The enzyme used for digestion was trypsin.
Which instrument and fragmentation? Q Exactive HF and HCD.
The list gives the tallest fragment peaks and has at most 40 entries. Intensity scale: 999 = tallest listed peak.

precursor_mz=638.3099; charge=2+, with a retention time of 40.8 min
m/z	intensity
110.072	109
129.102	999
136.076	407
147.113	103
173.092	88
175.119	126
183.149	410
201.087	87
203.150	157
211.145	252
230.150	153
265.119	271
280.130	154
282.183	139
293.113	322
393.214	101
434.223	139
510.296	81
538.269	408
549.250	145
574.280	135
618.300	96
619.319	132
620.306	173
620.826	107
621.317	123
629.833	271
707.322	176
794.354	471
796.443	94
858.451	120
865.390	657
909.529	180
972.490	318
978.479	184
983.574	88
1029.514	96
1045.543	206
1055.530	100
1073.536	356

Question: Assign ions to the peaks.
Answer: 147.113 = y1, 434.223 = y4, 549.250 = y5, 707.322 = y7, 794.354 = y8, 865.390 = y9, 978.479 = y10, 538.269 = y11++, 201.087 = b2, 129.102 = y1-H2O, 280.130 = b3-H2O, 393.214 = b4-H2O, 173.092 = a2, 282.183 = int(APL)

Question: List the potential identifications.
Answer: EAPLASSAN(+0.98)GTEK (confidence 99%)

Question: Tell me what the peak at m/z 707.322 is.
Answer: The peak at m/z 707.322 comes from y7, that is, the last 7 residues (SANGTEK), charge 1+.